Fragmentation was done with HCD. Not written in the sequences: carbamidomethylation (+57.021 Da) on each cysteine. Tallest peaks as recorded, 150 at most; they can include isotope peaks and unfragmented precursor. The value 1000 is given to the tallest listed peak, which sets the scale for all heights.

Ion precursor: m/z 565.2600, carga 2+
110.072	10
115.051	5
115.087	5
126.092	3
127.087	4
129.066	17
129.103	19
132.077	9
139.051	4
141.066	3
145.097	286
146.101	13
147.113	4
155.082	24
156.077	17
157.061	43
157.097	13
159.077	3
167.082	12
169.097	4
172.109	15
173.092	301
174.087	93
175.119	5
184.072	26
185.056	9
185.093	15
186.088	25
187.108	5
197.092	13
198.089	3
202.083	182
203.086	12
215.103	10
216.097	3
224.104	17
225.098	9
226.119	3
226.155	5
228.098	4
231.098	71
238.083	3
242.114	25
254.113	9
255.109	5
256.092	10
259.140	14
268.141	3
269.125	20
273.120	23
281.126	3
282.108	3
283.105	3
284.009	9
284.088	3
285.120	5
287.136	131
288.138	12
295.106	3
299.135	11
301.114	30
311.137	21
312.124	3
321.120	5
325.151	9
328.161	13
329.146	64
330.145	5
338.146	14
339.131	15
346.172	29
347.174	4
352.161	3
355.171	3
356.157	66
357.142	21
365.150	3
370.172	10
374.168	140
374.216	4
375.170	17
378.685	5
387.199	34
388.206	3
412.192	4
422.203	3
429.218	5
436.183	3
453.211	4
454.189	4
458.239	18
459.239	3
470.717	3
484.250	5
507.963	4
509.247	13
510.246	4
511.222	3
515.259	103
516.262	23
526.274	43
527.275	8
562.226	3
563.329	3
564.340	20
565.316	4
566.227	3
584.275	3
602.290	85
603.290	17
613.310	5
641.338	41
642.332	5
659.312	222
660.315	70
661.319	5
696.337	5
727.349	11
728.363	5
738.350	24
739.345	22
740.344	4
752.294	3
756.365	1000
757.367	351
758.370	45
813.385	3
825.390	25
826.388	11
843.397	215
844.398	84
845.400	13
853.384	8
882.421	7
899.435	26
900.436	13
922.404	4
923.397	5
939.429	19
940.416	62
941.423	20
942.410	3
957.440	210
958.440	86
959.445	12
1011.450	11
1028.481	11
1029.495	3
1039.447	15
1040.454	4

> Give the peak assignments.
m/z 231.098: y2 +PD
m/z 387.199: y3 +R
m/z 458.239: y4 +A
m/z 515.259: y5 +G
m/z 602.290: y6 +S
m/z 659.312: y7 +G
m/z 756.365: y8 +P
m/z 378.685: y8^2
m/z 843.397: y9 +S
m/z 422.203: y9^2
m/z 957.440: y10 +N
m/z 1028.481: y11 +A
m/z 173.092: b2 +TA
m/z 287.136: b3 +N
m/z 374.168: b4 +S
m/z 899.435: b10
m/z 370.172: y3-NH3
m/z 584.275: y6-H2O
m/z 738.350: y8-H2O
m/z 825.390: y9-H2O
m/z 939.429: y10-H2O
m/z 940.416: y10-NH3
m/z 1011.450: y11-NH3
m/z 155.082: b2-H2O
m/z 269.125: b3-H2O
m/z 356.157: b4-H2O
m/z 357.142: b4-NH3
m/z 453.211: b5-H2O
m/z 145.097: a2
m/z 259.140: a3
m/z 346.172: a4
m/z 129.066: int GA
m/z 157.097: int SP-CO
m/z 167.082: int SP-H2O
m/z 174.087: int NS-CO
m/z 184.072: int NS-H2O
m/z 185.093: int SP
m/z 186.088: int AN
m/z 198.089: int SGA-H2O
m/z 202.083: int NS
m/z 216.097: int SGA
m/z 224.104: int SPG-H2O
m/z 242.114: int SPG
m/z 255.109: int ANS-H2O
m/z 273.120: int ANS
m/z 281.126: int NSP-H2O
m/z 299.135: int NSP
m/z 329.146: int SPGS
m/z 526.274: int PGSGAR
m/z 146.101: a2 iso1
m/z 203.086: int NS iso1
m/z 288.138: b3 iso1
m/z 347.174: a4 iso1
m/z 375.170: b4 iso1
m/z 388.206: y3 iso1
m/z 459.239: y4 iso1
m/z 516.262: y5 iso1
m/z 527.275: int PGSGAR iso1
m/z 603.290: y6 iso1
m/z 660.315: y7 iso1
m/z 661.319: y7 iso2
m/z 757.367: y8 iso1
m/z 758.370: y8 iso2
m/z 826.388: y9-H2O iso1
m/z 844.398: y9 iso1
m/z 845.400: y9 iso2
m/z 900.436: b10 iso1
m/z 941.423: y10-NH3 iso1
m/z 958.440: y10 iso1
m/z 959.445: y10 iso2

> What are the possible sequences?
TANSPGSGARPD
Estimated probability: 0.90
Not ruled out: none in contention